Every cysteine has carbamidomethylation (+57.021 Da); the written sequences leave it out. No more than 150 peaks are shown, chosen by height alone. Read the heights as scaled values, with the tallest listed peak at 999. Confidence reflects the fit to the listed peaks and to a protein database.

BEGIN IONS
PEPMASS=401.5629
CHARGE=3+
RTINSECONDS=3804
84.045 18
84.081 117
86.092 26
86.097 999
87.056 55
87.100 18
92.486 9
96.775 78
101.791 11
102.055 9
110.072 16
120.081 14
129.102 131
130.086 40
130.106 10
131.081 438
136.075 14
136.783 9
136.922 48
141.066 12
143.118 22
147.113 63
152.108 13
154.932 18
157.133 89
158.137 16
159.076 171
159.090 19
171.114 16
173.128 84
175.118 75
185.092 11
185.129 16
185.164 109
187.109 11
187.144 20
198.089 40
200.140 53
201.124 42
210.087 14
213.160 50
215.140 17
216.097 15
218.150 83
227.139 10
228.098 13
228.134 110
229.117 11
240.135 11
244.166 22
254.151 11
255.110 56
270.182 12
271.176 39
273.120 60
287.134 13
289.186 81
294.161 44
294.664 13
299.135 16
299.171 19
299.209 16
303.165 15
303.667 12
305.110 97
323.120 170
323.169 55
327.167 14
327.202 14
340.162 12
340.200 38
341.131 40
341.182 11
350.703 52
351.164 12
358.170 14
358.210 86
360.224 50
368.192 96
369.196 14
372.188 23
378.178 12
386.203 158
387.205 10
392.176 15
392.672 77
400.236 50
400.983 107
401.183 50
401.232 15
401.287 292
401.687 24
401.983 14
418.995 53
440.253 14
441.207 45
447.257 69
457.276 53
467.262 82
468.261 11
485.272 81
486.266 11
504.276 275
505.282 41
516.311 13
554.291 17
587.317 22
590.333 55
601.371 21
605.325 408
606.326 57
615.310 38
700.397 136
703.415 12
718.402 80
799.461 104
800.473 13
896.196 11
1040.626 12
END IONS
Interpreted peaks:
m/z 147.113: y1
m/z 218.150: y2
m/z 289.186: y3
m/z 360.224: y4
m/z 447.257: y5
m/z 504.276: y6
m/z 605.325: y7
m/z 303.165: y7++
m/z 718.402: y8
m/z 159.076: b2
m/z 216.097: b3
m/z 273.120: b4
m/z 386.203: b5
m/z 485.272: b6
m/z 129.102: y1-H2O
m/z 130.086: y1-NH3
m/z 200.140: y2-H2O
m/z 201.124: y2-NH3
m/z 271.176: y3-H2O
m/z 486.266: y6-H2O
m/z 587.317: y7-H2O
m/z 294.161: y7-H2O++
m/z 700.397: y8-H2O
m/z 350.703: y8-H2O++
m/z 799.461: y9-H2O
m/z 457.276: y10-NH3++
m/z 141.066: b2-H2O
m/z 198.089: b3-H2O
m/z 255.110: b4-H2O
m/z 368.192: b5-H2O
m/z 467.262: b6-H2O
m/z 131.081: a2
m/z 358.210: a5
m/z 143.118: int(GI-CO)
m/z 171.114: int(GI)
m/z 185.164: int(IV-CO)
m/z 187.144: int(LT-CO)
m/z 213.160: int(IV)
m/z 215.140: int(LT)
m/z 228.134: int(GGI)
m/z 270.182: int(GIV)
m/z 287.134: int(GSAA)
m/z 299.171: int(AGGI)
m/z 327.202: int(GGIV)
m/z 84.081: imm(K-NH3)
m/z 86.097: imm(L/I)
m/z 87.100: imm(L/I) isotope
m/z 130.106: y1-H2O isotope
m/z 294.664: y7-H2O++ isotope
m/z 303.667: y7++ isotope
m/z 369.196: b5-H2O isotope
m/z 387.205: b5 isotope
m/z 468.261: b6-H2O isotope
m/z 505.282: y6 isotope
m/z 606.326: y7 isotope
Top candidate: SAGGIVLTGSAAAK
Estimated confidence: 99%
Calculated mass: 1201.6667 Da | Precursor error: +0.2 ppm | Protein: Co-chaperonin GroES (groES, P0A6G1) | Protein positions: 21-34 | Taxon: Escherichia coli | Measured neutral mass: 1201.667 Da | Stretches of unproven order: S1-A2

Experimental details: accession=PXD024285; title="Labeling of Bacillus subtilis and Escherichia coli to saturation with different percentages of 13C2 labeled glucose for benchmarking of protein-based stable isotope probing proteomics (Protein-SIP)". Organisms in this study: Escherichia coli and Bacillus subtilis subsp. subtilis 6051-HGW. Sample conditions: strain: K12; material: cells; medium: M9 minimal medium with glucose; treatment: glucose-2-13C labeling; dose: 0% 13C2 glucose (natural abundance). Proteins were subjected to digestion with trypsin. The peptide ions were fragmented by HCD; the mass spectrometer was Q Exactive Plus.